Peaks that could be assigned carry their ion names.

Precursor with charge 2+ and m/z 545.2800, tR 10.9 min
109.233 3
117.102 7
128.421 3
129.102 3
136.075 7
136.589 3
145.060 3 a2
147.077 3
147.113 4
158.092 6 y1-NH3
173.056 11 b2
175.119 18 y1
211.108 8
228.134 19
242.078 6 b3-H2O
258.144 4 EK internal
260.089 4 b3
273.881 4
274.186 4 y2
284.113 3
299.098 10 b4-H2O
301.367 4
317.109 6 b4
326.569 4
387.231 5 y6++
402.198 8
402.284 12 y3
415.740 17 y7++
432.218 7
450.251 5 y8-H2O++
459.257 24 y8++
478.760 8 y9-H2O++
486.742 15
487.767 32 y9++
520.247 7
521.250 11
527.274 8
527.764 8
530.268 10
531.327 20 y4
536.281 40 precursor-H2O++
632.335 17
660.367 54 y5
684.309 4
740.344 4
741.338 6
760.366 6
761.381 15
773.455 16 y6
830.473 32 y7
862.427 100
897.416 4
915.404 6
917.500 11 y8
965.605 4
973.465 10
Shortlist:
1. DGSGLEEKVR	firm, 99%
Mods: none | Formula: C44H76N14O18 | Mass error: -0.7 ppm | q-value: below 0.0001 | Neutral mass: 1088.545 Da

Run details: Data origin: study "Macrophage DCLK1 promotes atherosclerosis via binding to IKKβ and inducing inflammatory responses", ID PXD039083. Sample from Homo sapiens. The study asks how macrophage DCLK1 promotes atherosclerosis. Proteins binding DCLK1 were identified by anti-Flag co-immunoprecipitation from 293T cells transfected with Flag-DCLK1, with IgG as negative control, followed by LC-MS/MS. Conditions of this sample: strain: HEK293T; material: cell lysate immunoprecipitate; genotype: Flag-DCLK1 overexpression; extract: co-immunoprecipitation. Proteolytic enzyme: trypsin. MS/MS on Q Exactive Plus, fragmentation by HCD.